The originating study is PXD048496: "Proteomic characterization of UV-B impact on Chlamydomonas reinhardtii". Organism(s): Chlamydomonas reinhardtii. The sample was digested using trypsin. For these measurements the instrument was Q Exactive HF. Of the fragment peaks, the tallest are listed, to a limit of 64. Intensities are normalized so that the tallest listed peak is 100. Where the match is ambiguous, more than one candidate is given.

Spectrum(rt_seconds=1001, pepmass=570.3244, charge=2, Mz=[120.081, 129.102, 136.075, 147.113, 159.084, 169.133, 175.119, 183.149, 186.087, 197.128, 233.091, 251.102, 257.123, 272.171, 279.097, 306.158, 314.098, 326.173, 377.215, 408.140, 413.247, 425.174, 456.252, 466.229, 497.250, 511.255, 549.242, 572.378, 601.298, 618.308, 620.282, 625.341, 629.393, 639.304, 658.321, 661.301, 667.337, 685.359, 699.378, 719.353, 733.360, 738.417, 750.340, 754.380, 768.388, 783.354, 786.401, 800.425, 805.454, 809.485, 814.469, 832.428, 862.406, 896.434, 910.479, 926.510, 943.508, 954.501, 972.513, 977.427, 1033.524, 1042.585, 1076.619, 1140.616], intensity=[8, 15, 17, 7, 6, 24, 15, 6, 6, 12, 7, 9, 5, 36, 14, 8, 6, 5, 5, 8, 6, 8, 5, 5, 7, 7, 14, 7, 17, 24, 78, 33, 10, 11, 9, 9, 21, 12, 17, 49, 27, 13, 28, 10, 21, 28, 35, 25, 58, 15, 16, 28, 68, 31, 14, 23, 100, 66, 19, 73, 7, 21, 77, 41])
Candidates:
1. PVENAGAQLIK [secure, 99%]
Formula: C50H86N14O16; Error: -0.3 ppm; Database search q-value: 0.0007; Observed mass: 1138.634 Da; Order not shown by the fragments: N4-A5, Q8-I10
Annotated peaks:
147.113 → y1
572.378 → y5
629.393 → y6
814.469 → y8
943.508 → y9
1042.585 → y10
197.128 → b2
326.173 → b3
511.255 → b5
639.304 → b7
129.102 → y1-H2O
926.510 → y9-NH3
750.340 → b8-NH3
169.133 → a2